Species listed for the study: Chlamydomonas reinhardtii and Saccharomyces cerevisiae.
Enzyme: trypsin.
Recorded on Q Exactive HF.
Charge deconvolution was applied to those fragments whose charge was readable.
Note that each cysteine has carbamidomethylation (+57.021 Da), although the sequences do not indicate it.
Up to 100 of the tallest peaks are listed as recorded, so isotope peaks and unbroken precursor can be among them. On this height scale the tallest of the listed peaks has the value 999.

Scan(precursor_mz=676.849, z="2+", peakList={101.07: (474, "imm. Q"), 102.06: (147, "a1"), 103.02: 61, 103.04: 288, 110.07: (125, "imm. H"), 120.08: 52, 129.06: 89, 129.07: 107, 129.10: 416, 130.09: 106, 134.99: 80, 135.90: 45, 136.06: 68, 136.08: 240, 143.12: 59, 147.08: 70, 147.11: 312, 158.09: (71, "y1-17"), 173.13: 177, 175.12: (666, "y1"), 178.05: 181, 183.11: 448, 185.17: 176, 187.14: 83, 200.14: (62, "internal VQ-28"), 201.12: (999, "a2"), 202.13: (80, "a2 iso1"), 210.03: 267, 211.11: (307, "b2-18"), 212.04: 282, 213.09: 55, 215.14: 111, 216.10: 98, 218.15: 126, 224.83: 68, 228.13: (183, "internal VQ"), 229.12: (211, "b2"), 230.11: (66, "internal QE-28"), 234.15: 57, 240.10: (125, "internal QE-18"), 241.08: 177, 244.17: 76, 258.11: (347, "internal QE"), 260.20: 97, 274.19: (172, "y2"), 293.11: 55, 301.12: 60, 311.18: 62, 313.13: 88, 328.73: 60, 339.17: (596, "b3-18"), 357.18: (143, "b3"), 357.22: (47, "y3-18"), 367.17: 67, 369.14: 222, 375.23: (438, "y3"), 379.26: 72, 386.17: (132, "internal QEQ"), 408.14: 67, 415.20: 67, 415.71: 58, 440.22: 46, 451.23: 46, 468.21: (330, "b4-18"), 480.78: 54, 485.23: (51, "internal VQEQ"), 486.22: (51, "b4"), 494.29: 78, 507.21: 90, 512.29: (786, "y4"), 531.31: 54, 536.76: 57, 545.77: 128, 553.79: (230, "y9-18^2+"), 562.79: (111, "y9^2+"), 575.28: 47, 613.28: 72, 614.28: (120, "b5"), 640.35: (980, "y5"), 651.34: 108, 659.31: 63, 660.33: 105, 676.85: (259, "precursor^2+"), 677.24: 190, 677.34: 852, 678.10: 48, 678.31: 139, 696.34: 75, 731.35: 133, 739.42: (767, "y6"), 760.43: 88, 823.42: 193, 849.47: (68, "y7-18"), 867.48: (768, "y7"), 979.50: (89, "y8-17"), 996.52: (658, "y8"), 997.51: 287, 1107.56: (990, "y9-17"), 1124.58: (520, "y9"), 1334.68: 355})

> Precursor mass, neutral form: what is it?
1351.683 Da, the result of (m/z minus 1.00728) times 2.

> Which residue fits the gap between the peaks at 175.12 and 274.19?
They sit 99.07 apart, and that matches valine (V) (residue mass 99.07).

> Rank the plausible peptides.
EVQEQVQHTVR (99%)

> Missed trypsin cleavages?
No missed sites.